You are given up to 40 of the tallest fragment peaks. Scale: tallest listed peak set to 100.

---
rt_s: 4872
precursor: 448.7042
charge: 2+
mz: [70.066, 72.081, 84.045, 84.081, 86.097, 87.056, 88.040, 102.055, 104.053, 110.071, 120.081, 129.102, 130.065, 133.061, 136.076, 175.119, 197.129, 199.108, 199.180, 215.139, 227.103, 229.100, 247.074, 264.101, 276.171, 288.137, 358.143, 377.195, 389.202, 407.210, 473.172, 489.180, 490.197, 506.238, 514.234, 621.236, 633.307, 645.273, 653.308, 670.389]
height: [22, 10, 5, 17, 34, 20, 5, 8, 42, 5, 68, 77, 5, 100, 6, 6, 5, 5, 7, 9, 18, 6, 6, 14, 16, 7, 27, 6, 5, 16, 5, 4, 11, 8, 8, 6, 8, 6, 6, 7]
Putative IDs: {"DMKDTMR": "80%"}
Measured neutral mass: 895.394 Da
Peak assignments: 84.081 imm(K-NH3), 88.040 a1, 104.053 imm(M), 175.119 y1, 247.074 b2, 358.143 b3-NH3, 389.202 y3-H2O, 407.210 y3, 473.172 b4-NH3, 490.197 b4, 633.307 y5-NH3

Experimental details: The study's record names Homo sapiens and Mus musculus. Cleaved with trypsin. Note that the instrument was Q Exactive.